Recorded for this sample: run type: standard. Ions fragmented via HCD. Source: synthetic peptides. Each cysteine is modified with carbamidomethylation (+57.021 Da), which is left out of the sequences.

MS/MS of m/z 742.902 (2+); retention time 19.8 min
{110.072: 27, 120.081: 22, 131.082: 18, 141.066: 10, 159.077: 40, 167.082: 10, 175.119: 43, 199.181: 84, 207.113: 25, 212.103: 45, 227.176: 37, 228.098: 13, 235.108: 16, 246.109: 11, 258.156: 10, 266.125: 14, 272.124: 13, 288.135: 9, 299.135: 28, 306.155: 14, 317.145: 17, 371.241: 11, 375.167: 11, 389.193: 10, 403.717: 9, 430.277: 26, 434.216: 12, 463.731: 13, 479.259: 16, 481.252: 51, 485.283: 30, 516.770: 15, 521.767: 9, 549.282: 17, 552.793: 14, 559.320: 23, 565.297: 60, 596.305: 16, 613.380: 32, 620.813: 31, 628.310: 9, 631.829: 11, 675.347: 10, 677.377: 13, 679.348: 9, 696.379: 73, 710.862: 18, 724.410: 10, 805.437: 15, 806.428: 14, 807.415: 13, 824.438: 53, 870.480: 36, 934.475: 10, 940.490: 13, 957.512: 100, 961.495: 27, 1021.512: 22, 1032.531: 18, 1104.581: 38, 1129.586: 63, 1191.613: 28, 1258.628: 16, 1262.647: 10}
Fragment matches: 175.119 y1 +R | 430.277 y4 +AAL | 559.320 y5 +E | 696.379 y6 +H | 824.438 y7 +Q | 961.495 y8 +H | 481.252 y8²⁺ | 1032.531 y9 +A | 516.770 y9²⁺ | 1129.586 y10 +P | 565.297 y10²⁺ | 1258.628 y11 +E | 227.176 b2 +LI | 679.348 y6-NH3 | 806.428 y7-H2O | 807.415 y7-NH3 | 403.717 y7-H2O²⁺ | 620.813 y11-H2O²⁺ | 199.181 a2 | 266.125 internal HQ | 272.124 internal EAA | 306.155 internal PAH | 434.216 internal PAHQ | 110.072 H immonium
Ranking:
1. LIEPAHQHEAALR (prob. 0.99)
Mods: none
Molecular formula: C65H105N21O19
Calculated mass: 1483.7896 Da
Bond coverage: 9 of 12
Residues the ladder does not order: A10-L12